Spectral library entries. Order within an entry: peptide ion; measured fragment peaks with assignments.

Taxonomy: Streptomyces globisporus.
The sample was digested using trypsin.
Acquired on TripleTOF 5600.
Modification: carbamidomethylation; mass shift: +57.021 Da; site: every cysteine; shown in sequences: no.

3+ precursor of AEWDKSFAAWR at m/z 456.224
583.795|100 y(9)^2+
173.090|69 a(2)
129.103|64
583.777|56
583.809|53
201.087|52 b(2)
503.262|44
1365.784|43
159.088|40
129.112|39 immonium R
250.231|38
173.099|31
1365.995|30
583.785|29
503.272|27 y(4)
432.240|26
583.824|24
980.507|24
155.081|23
737.372|22 y(6)
737.390|22
432.224|22
120.077|21
432.232|21 y(3)
503.293|21
575.279|20 y(9)-NH3^2+
711.385|20
711.408|20
911.455|20
1365.756|20
737.357|19
737.364|19
865.490|19
598.327|18
583.765|18
219.119|18
910.502|18
910.554|18
432.246|17
173.105|16
711.441|15
102.060|15
257.183|15
737.339|15
737.385|15
102.050|14
648.327|14
503.279|13
399.254|13
378.027|13
361.196|13 y(2)
361.212|13
1233.586|13
349.221|13
1075.490|13
438.015|13
435.268|13
239.156|12
980.494|12 y(8)
957.042|12
271.149|12
735.334|11
717.326|11 b(6)
650.370|11
648.288|11
711.427|11
601.268|11
647.868|10
864.408|10
419.053|10
413.180|10
155.086|10
378.000|10
378.016|10
598.340|10
361.205|10
317.213|10
639.298|10 y(10)-H2O^2+
782.449|10
2584.301|9
719.149|9
625.445|9
451.248|9
581.293|8
935.415|8 b(8)
517.224|8
775.331|8
755.250|8
737.400|8
561.274|7
503.254|7
423.034|7
421.006|7
399.270|7
383.211|7
754.901|7
755.153|7
737.436|7
737.317|7
207.118|7
Assignment confidence: 99%

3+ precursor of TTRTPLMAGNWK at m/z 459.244
1374.738|100
575.293|33 y(5)
670.395|22 b(6)
104.053|20 immonium M
670.378|18
321.702|16
706.323|16
706.351|15
504.256|13 y(4)
279.159|13 b(5)^2+
706.337|10 y(6)
670.417|10
504.269|8
504.240|8
335.701|8 b(6)^2+
801.423|6 b(7)
171.190|6
801.443|6
575.267|6
388.238|6
159.091|6 immonium W
919.510|6
353.679|5
270.151|5 b(5)-H2O^2+
288.156|5 y(5)^2+
333.193|5 y(2)
257.142|5
670.353|5
801.386|5
706.371|4
401.223|4 b(7)^2+
265.161|4
919.548|4
642.390|4
70.063|4 immonium P
56.050|4
652.385|3 b(6)-H2O
265.151|3
74.060|3 y(1)^2+
436.736|3 b(8)^2+
642.377|3
471.257|3
773.428|3
642.412|3
801.460|3
670.431|3
652.354|3
511.285|3
688.335|3
287.655|3
642.401|3
741.414|3
859.403|3
447.242|2 y(3)
587.306|2 y(10)^2+
587.327|2
130.086|2 y(1)-NH3
359.211|2
243.112|2 internal-AGN
175.112|2
175.090|2
84.080|2 immonium K-NH3
783.405|2 b(7)-H2O
447.224|2
453.257|2
973.477|2
771.418|2
401.206|2
453.230|2
133.072|2
175.126|2
629.353|2
363.225|2
211.139|2
1147.623|2
883.464|2
575.256|2
637.844|2 y(11)^2+
1339.652|2
293.220|2
504.288|2
642.423|2
1256.663|2 y(11)-H2O
819.422|2 y(7)
428.258|2
422.741|2
363.205|2
671.293|1
401.184|1
665.412|1
256.159|1
569.343|1
558.261|1 y(5)-NH3
430.238|1
405.171|1
397.353|1
223.166|1
381.180|1
631.330|1
706.400|1
Assignment confidence: 99%

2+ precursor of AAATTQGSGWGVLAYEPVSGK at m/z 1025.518
487.281|100 y(5)
487.298|60
291.167|59 y(3)
143.081|26 b(2)
616.328|26 y(6)
850.425|25 y(8)
850.445|22
963.524|20
598.324|19 y(6)-H2O
616.347|17
963.489|16
487.251|16
779.398|16 y(7)
1362.722|14
398.208|14 b(5)-H2O
1119.598|14
1119.569|14
214.117|14 b(3)
963.509|13 y(9)
1362.689|12 y(13)
779.382|12
185.090|12
129.100|12 y(1)-H2O
616.303|11
226.115|11
1119.641|11
297.156|11 b(4)-H2O
1119.610|11 y(11)
1119.624|11
147.110|10 y(1)
779.366|10
779.415|10
850.392|10
238.121|9
380.197|9
390.225|9 y(4)
407.266|9
423.192|8
407.246|8
284.159|8 internal-PVS
1119.659|8
136.077|8 immonium Y
230.111|8
199.107|8
598.294|7
197.128|7
2489.244|7
380.178|7
1362.739|7
115.084|6 a(2)
315.159|6 b(4)
1362.765|6
1305.668|6
1305.684|6 y(12)
283.138|6
230.120|6
508.234|6
1062.573|6 y(10)
315.182|6
1449.701|6 y(14)
169.134|6
388.169|6
359.199|6
244.115|6
345.189|6
210.021|5
1305.697|5
850.464|5
2049.057|5
598.347|5
469.276|5 y(5)-H2O
84.083|5
159.090|5 immonium W
526.266|5 b(6)-H2O
556.214|5
1449.800|5
670.312|5 b(8)-H2O
287.149|5
416.216|5 b(5)
1305.717|5
629.333|4
2013.013|4
273.158|4 y(3)-H2O
295.155|4
885.428|4
354.197|4
526.256|4
327.163|4
369.192|4
459.210|4
1020.469|4
1449.774|4
834.411|4
398.231|4
601.273|4
793.349|4
345.166|4
341.217|4 internal-GVLA
931.420|4 b(10)
331.163|4
Assignment confidence: 99%

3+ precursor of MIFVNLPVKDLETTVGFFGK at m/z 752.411
217.139|100 a(2)
1006.063|34
172.119|29
129.101|28 y(1)-H2O
120.079|25 immonium F
245.132|24 b(2)
1006.046|24 y(18)^2+
2254.216|23
86.096|19 immonium L/I
376.265|18
2010.037|15
1006.037|14
1862.992|14
219.147|14
555.304|13
210.025|13
310.151|13
377.260|12
361.192|12
351.204|12 y(3)
769.423|12 y(14)^2+
1307.680|11
361.184|11
392.210|11
2010.172|10
1764.984|10
84.082|10 immonium K-NH3
755.436|10
376.245|10
207.087|9
204.138|9 y(2)
376.254|9
769.404|9
654.358|9 y(6)
2253.464|9
2254.313|9
172.105|9
351.212|9
555.292|8 y(5)
1537.862|8
361.203|8
755.408|8 y(7)
351.192|8
325.226|8 internal-PVK
136.071|8
555.277|8
555.320|7
1213.607|7 y(11)
1006.082|7
204.129|7
247.137|7
856.458|7 y(8)
143.115|7
1764.968|7 y(16)
981.525|7
932.514|6 y(17)^2+
427.227|6
721.346|6
856.441|6
1846.047|6 y(17)-H2O
247.151|6
401.249|6
197.122|6
175.120|6
985.501|6 y(9)
200.137|6
883.004|6
1537.893|6
1098.616|6
1062.581|5
1062.595|5 y(19)^2+
130.086|5 y(1)-NH3
2010.021|5
1269.682|5
985.462|5
371.239|5
1826.946|5
856.473|5
1223.603|5
2098.331|5
210.017|5
2010.206|5
671.367|5 y(12)^2+
654.372|5
603.319|5
1863.065|5
498.263|5 y(4)
983.523|5
543.330|5
1777.820|5
1775.942|5
498.312|4
392.191|4
1519.819|4 y(14)-H2O
1053.602|4 y(19)-H2O^2+
1035.027|4
1399.815|4
261.177|4
1006.100|4
985.516|4
Assignment confidence: 99%